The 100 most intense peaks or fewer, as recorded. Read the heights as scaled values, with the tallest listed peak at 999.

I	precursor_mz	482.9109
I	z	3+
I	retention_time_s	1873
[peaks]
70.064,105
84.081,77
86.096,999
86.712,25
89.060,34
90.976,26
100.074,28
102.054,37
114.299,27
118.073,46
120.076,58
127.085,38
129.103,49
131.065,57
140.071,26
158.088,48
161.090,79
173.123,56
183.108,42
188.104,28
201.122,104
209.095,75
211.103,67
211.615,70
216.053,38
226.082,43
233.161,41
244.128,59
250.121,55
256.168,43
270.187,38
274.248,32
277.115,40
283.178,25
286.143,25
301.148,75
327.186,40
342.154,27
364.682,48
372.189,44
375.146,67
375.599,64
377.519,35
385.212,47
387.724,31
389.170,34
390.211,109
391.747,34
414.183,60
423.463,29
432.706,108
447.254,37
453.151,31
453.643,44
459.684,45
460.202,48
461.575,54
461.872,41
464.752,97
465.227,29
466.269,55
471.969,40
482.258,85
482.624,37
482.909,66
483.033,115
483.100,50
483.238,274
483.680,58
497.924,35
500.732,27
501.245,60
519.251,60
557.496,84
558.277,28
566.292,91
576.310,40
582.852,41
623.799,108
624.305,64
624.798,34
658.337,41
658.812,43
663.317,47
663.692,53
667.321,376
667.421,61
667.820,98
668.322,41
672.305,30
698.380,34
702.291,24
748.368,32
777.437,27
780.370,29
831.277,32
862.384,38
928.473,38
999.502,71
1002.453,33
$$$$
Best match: LSDLRDDLESQR
Reliability: 0.98
Theoretical neutral mass: 1445.7110 Da
Precursor mass error: -0.1 ppm
Backbone bonds with an ion: 6 of 11
Protein: HEAT repeat domain-containing protein (HFX_1018, I3R3C6)
Taxon: Haloferax mediterranei
Stretches of unproven order: L4-R5, D6-L8, S10-R12
Peak annotations: 86.10 = immonium L/I; 102.05 = immonium E; 201.12 = b_2; 390.21 = y_3; 482.91 = prec^3; 501.25 = y_4-18; 519.25 = y_4; 566.29 = y_9^2; 623.80 = y_10^2; 624.31 = y_10^2 13C; 658.81 = y_11-17^2; 667.32 = y_11^2; 667.82 = y_11^2 13C; 668.32 = y_11^2 13C2; 862.38 = y_7; 928.47 = b_8

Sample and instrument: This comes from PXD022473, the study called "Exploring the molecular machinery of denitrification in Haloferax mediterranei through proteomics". The sample derives from Haloferax mediterranei ATCC 33500. Proteins were proteolysed with trypsin. Fragmentation technique: CID.